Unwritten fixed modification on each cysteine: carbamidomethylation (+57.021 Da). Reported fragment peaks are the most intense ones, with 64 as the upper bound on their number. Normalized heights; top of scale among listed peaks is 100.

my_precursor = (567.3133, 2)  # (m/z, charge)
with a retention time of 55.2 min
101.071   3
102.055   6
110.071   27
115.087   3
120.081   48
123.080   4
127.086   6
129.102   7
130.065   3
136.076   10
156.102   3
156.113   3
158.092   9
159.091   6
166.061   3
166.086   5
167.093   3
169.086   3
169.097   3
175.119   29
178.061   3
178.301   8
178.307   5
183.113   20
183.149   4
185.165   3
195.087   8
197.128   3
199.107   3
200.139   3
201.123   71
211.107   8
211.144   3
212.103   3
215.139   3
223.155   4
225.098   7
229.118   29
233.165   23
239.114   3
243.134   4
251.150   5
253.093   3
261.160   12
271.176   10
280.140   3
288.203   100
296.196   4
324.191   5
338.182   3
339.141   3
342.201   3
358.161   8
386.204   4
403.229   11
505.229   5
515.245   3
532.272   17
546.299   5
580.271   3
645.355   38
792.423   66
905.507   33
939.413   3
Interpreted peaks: 175.119 y1 +R; 288.203 y2 +L; 403.229 y3 +D; 532.272 y4 +E; 645.355 y5 +L; 792.423 y6 +F; 905.507 y7 +I; 229.118 b2 +EV; 342.201 b3 +I; 158.092 y1-NH3; 271.176 y2-NH3; 386.204 y3-NH3; 515.245 y4-NH3; 211.107 b2-H2O; 324.191 b3-H2O; 102.055 a1; 201.123 a2; 215.139 internal LE-CO; 233.165 internal IF-CO; 243.134 internal LE; 261.160 internal IF; 358.161 internal LED; 505.229 internal FLED; 120.081 Imm-F
Top hit: EVIFLEDLR (0.99)
PTMs: none
Formula: C52H84N12O16
Calculated monoisotopic mass: 1132.6128 Da
Error: -0.7 ppm
Share of listed intensity explained: 73%
Bonds covered: 7 of 8
Protein match: CHK kinase-like domain-containing protein (O3P69_017779, A0AAW0SJG3)
Organism: Scylla paramamosain
Observed mass: 1132.612 Da
Order not shown by the fragments: E1-V2

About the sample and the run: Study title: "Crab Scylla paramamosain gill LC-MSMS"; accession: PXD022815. Taxon: Scylla paramamosain. Digestion enzyme: trypsin. Instrument = Orbitrap Fusion Lumos; fragmentation = HCD.